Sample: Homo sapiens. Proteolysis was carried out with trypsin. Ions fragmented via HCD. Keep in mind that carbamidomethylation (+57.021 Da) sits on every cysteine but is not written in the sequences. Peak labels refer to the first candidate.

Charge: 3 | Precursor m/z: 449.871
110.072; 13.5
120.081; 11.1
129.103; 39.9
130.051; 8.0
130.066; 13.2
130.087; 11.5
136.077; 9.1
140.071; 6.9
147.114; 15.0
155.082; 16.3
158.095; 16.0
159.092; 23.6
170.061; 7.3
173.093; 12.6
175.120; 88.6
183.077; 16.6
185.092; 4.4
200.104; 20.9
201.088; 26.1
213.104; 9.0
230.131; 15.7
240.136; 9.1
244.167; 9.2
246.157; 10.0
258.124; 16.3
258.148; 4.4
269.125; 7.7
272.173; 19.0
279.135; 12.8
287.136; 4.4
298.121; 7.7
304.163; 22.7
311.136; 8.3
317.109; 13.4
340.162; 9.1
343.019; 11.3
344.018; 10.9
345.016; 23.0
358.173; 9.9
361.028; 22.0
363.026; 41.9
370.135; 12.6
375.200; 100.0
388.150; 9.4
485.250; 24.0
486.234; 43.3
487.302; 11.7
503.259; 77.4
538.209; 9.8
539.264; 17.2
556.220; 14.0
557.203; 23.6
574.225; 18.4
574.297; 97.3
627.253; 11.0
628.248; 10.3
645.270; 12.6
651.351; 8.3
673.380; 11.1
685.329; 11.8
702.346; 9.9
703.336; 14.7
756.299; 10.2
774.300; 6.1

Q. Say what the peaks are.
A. y1 +R at 175.120, y2 +E at 304.163, y3 +A at 375.200, y4 +Q at 503.259, y5 +A at 574.297, y6 +E at 703.336, b2 +WA at 258.124, b6 at 574.225, b7 +A at 645.270, b8 +E at 774.300, y1-NH3 at 158.095, y2-NH3 at 287.136, y3-NH3 at 358.173, y4-H2O at 485.250, y4-NH3 at 486.234, y5-NH3++ at 279.135, y6-H2O at 685.329, b6-H2O at 556.220, b7-H2O at 627.253, b8-H2O at 756.299, a2 at 230.131, int(AE-CO) at 173.093, int(AE-H2O) at 183.077, int(AQ) at 200.104, int(AE) at 201.088, int(GSGD) at 317.109, imm. W at 159.092

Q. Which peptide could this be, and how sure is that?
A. WAGSGDAEAQAER (confidence 99%)

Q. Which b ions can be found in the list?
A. b2, b6, b7 and b8.

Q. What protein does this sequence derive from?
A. Kelch-like protein 40 (KLHL40, Q2TBA0), residues 201 to 213.